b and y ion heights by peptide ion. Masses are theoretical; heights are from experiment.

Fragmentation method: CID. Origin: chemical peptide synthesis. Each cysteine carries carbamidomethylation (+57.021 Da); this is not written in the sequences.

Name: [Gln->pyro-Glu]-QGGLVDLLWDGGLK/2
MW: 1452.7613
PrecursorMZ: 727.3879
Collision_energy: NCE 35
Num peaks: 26
260.197 20 y2
317.218 30 y3
339.166 140 b4
374.240 80 y4
438.235 330 b5
451.261 10 y8^2
489.267 370 y5
508.774 10 y9^2
553.262 310 b6
558.308 50 y10^2
614.850 200 y11^2
643.361 90 y12^2
666.346 519 b7
671.872 70 y13^2
675.346 999 y6
779.430 709 b8
788.430 509 y7
901.514 190 y8
965.509 250 b9
1016.541 649 y9
1080.536 50 b10
1115.609 80 y10
1137.557 40 b11
1194.579 60 b12
1228.694 20 y11
1307.663 180 b13

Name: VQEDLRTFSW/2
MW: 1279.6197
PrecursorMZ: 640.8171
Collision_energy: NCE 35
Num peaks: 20
205.097 190 y1
228.134 260 b2
292.129 460 y2
357.177 100 b3
439.198 60 y3
472.204 100 b4
495.256 30 b8^2
527.254 20 y8^2
538.772 190 b9^2
540.245 130 y4
585.288 130 b5
591.283 220 y9^2
696.346 250 y5
741.389 260 b6
809.430 180 y6
842.437 120 b7
924.457 250 y7
989.505 629 b8
1053.500 999 y8
1076.537 529 b9

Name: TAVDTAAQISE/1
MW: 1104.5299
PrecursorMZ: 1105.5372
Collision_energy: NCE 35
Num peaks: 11
476.235 20 y4
547.272 20 y5
559.272 40 b6
618.309 20 y6
630.309 80 b7
719.357 20 y7
758.368 210 b8
834.384 20 y8
871.452 999 b9
933.452 30 y9
958.484 290 b10

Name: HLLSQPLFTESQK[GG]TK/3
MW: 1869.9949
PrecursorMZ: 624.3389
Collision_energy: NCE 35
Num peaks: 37
245.653 80 y3^2
248.160 70 y2
251.150 160 b2
290.166 30 b5^2
338.692 490 b6^2
353.198 30 y5^2
364.234 60 b3
395.235 210 b7^2
417.719 20 y6^2
451.266 40 b4
468.243 410 y7^2
490.298 200 y3
519.293 240 b9^2
541.777 200 y8^2
579.325 999 b5
583.814 60 b10^2
598.320 30 y9^2
618.357 40 y4
646.846 250 y10^2
676.378 30 b6
691.359 20 b12^2
705.389 569 y5
710.875 30 y11^2
754.391 90 y12^2
789.462 559 b7
810.933 170 y13^2
812.428 120 b13^2
834.432 340 y6
862.952 90 b14^2
867.475 50 y14^2
935.479 500 y7
936.530 460 b8
1037.578 40 b9
1082.548 370 y8
1166.620 30 b10
1195.632 10 y9
1292.684 20 y10

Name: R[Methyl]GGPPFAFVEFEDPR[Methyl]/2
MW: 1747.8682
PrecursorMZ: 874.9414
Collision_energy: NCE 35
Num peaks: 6
286.187 260 y2
677.325 10 y5
1072.557 20 b10
1348.668 30 b12
1463.695 999 b13
1464.716 300 y12